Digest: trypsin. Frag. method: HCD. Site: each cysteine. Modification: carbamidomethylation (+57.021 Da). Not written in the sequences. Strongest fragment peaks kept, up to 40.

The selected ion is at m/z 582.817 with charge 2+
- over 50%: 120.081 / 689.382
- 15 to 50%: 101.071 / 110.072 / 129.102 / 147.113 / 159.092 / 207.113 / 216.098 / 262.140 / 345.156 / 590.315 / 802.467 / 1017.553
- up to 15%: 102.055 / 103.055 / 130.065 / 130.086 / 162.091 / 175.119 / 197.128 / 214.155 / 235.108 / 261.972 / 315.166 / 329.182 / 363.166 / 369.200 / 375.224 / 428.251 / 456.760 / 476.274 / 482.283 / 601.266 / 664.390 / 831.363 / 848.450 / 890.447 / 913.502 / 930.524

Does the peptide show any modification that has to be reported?
No, there is none to report.

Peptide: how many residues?
Its length is 10 residues.

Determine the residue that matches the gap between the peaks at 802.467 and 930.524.
Subtraction gives 128.057, which matches the residue mass of glutamine (Q) (128.059).

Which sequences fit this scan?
{"FSQIVNTLDK": "almost certain"}

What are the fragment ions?
imm. Q = 101.071 | imm. F = 120.081 | y(1)-H2O = 129.102 | y(1)-NH3 = 130.086 | y(1) = 147.113 | a(2) = 207.113 | int(SQ) = 216.098 | b(2) = 235.108 | y(2) = 262.140 | int(VNT) = 315.166 | int(SQI) = 329.182 | b(3)-H2O = 345.156 | b(3) = 363.166 | y(3) = 375.224 | int(SQIV) = 428.251 | y(8)-H2O^2+ = 456.760 | y(4) = 476.274 | y(5) = 590.315 | y(6) = 689.382 | y(7) = 802.467 | y(8)-NH3 = 913.502 | y(8) = 930.524 | y(9) = 1017.553

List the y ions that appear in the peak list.
y1, y2, y3, y4, y5, y6, y7, y8 and y9.

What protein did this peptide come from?
Ephrin type-B receptor 3 (Ephb3, P54754), residues 880 to 889.